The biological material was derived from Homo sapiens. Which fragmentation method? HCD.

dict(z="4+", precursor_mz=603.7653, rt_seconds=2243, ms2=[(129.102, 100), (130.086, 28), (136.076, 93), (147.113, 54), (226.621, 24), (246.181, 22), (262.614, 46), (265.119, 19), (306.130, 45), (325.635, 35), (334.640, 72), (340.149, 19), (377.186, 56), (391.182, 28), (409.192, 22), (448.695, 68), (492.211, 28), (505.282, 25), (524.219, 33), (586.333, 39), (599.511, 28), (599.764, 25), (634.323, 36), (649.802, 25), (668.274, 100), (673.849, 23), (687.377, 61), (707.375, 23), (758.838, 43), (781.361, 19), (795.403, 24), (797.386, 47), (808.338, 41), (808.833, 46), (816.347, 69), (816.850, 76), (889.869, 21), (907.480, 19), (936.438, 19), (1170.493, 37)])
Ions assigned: 129.102 y1-H2O, 668.274 b6, 136.076 Y immonium, 816.850 y13^2 M+1, 334.640 b6^2, 816.347 y13^2, 448.695 b8^2, 147.113 y1, 797.386 y6, 262.614 b4^2, 808.833 b14^2 M+1, 306.130 b5^2, 758.838 y12^2, 808.338 b14^2, 1170.493 y9, 634.323 y5, 325.635 b6-H2O^2, 524.219 b4, 130.086 y1-NH3, 599.511 parent-NH3^4, 492.211 b9^2, 391.182 b7^2, 599.764 parent-NH3^4 M+1, 505.282 y4, 649.802 y10^2, 246.181 y2, 409.192 b3, 889.869 b15^2, 781.361 b7
Ranked matches:
#1 DRHDSGLDSMKDEEYEQMVK - 99%
Modifications: none
Elemental formula: C98H154N28O39S2
Theoretical neutral mass: 2411.0369 Da
Mass error: -2.0 ppm
Intensity explained: 80%
Bonds covered: 14 of 19
Protein match: NF-kappa-B inhibitor alpha (NFKBIA, P25963)
Location: 28-47
Protein's organism: Homo sapiens